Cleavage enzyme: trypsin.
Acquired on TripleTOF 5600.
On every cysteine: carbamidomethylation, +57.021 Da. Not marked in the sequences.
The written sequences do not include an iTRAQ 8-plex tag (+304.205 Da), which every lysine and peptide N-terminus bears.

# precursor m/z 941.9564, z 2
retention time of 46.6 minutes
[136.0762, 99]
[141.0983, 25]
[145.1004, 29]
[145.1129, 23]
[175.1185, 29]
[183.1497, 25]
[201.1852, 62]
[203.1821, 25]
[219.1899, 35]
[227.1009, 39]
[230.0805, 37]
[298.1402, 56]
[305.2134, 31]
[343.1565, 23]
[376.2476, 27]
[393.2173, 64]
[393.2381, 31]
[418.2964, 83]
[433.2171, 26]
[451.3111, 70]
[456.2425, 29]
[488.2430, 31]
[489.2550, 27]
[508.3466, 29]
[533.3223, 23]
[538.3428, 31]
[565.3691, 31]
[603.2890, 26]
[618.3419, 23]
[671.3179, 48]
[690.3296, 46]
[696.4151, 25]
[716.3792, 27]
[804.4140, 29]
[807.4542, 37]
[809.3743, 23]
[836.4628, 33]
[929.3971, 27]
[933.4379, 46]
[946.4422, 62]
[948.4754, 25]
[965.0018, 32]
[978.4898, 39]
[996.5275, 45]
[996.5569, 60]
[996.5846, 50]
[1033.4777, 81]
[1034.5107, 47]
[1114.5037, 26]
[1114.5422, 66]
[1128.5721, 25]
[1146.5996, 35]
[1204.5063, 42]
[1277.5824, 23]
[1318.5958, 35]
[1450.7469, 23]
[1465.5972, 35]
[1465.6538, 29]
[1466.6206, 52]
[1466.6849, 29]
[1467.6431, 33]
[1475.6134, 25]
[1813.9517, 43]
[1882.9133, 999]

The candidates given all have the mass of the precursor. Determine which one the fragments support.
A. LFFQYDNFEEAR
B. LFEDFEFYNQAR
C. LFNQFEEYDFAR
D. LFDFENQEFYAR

C. A count of matched b and y ions gives 5 for A, 5 for B, 10 for C and 5 for D.

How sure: high
Fragment annotation: 175.1185 (y1) | 393.2173 (y3) | 671.3179 (y5) | 929.3971 (y7) | 1204.5063 (y9) | 1318.5958 (y10) | 1465.6538 (y11) | 418.2964 (b1) | 565.3691 (b2) | 807.4542 (b4) | 933.4379 (parent-NH3++) | 1882.9133 (parent) | 136.0762 (immonium Y) | 305.2134 (intact tag)